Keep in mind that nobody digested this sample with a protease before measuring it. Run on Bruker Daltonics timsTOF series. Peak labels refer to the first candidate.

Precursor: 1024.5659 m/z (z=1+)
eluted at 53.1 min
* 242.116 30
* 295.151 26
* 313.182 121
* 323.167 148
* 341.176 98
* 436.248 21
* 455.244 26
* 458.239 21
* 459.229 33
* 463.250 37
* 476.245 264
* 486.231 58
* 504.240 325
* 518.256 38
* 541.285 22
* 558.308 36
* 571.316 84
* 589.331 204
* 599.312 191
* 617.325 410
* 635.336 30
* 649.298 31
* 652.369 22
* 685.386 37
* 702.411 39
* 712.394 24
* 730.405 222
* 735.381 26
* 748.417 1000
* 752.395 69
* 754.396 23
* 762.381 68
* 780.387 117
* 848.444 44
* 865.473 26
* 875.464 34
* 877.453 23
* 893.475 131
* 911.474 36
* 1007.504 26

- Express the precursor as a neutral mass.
  The neutral mass is 1023.559 Da, from (m/z − 1.00728) × 1.

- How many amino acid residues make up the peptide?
  9 amino acid residues.

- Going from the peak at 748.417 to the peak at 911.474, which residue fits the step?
  Gap 163.057: tyrosine (Y), residue mass 163.063.

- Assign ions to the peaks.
    242.116 int PGS
  341.176 int PGSV
  463.250 int SVYL
  504.240 int PGSVY
  518.256 b5
  589.331 a6
  599.312 b6-H2O
  617.325 b6
  730.405 y7-H2O
  748.417 y7
  752.395 a7
  762.381 b7-H2O
  780.387 b7
  865.473 a8
  875.464 b8-H2O
  893.475 b8
  911.474 y8

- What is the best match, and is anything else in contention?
  LYPGSVYLL [0.99]

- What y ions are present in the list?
  y7 and y8.

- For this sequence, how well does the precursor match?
  Calculation gives m/z 1024.5714, hence an error of -5.3 ppm.

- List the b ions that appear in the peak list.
  b5, b6, b7 and b8.